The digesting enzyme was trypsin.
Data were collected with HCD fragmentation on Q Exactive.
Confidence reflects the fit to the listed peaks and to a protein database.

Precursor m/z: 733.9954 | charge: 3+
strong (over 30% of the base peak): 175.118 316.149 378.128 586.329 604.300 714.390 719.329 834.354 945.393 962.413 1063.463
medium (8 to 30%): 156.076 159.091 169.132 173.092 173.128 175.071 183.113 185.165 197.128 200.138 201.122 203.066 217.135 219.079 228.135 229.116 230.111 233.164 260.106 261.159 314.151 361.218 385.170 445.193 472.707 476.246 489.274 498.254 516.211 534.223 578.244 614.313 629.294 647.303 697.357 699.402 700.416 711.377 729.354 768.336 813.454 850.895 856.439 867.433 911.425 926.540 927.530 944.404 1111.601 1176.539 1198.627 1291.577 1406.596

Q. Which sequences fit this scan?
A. SDIMSIFDDLTQDDQDSVR, probability 99%

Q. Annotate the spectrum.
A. 173.128 is int. SI-CO | 175.071 is a(2)+ | 175.118 is y(1)+ | 183.113 is int. SI-H2O | 201.122 is int. SI | 203.066 is b(2)+ | 219.079 is int. MS | 229.116 is int. DI | 230.111 is y(4)-NH3++ | 233.164 is int. IF-CO | 261.159 is int. IF | 316.149 is b(3)+ | 361.218 is y(3)+ | 378.128 is int. FDD | 445.193 is int. DDLT | 472.707 is y(8)-H2O++ | 476.246 is y(4)+ | 516.211 is b(5)-H2O+ | 534.223 is b(5)+ | 604.300 is y(5)+ | 629.294 is b(6)-H2O+ | 647.303 is b(6)+ | 719.329 is y(6)+ | 768.336 is y(13)-H2O++ | 834.354 is y(7)+ | 944.404 is y(8)-H2O+ | 945.393 is y(8)-NH3+ | 962.413 is y(8)+ | 1063.463 is y(9)+ | 1176.539 is y(10)+ | 1291.577 is y(11)+ | 1406.596 is y(12)+

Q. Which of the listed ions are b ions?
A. b2, b3, b5 and b6.

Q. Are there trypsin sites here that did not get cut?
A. Missed sites: 0.

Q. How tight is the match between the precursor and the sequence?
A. Taking 733.9952 as the calculated m/z, the error equals +0.3 ppm.

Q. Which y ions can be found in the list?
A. y1, y3, y4, y5, y6, y7, y8, y9, y10, y11 and y12.